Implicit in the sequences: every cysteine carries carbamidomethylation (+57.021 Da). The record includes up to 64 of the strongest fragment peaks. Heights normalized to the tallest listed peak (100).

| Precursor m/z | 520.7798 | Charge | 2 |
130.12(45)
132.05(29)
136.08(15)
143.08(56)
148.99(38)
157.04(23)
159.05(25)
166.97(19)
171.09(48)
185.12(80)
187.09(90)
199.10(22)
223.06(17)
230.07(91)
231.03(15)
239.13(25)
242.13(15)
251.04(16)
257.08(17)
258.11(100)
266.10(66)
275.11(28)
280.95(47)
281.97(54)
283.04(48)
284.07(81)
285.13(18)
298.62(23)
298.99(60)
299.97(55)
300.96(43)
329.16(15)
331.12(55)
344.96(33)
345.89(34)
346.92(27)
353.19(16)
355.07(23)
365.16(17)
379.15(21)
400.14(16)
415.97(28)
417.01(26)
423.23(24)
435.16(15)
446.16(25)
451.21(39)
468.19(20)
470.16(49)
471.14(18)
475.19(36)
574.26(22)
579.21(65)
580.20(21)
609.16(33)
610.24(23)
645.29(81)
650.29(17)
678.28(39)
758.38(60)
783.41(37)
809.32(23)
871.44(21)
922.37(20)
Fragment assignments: W immonium (159.05), a2 (230.07), b2 (258.11), b3 (344.96), y4 (470.16), y4 iso1 (471.14), y7 (783.41)
Peptide: AWSLIHQVS (prob. 0.95)
Modified residues: none
Elemental formula: C48H73N13O13
Explained intensity: 15%
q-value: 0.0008
Protein match: Glycogen debranching enzyme, putative (Tery_2589, Q111N8)
Position in protein: 704-712
Order not shown by the fragments: A1-W2, H6-S9

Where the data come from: Sample origin: Trichodesmium erythraeum IMS101. Proteins extracted, embedded in polyacrylamide tube gel, reduced, alkylated, trypsin digested, peptides extracted; label-free LC-MS/MS on Orbitrap Fusion. Sample conditions: strain: IMS101. Enzyme used for proteolysis: trypsin. Tandem mass spectra were obtained on Orbitrap Fusion. Fragments were measured at unit resolution, so match them within 0.5 m/z.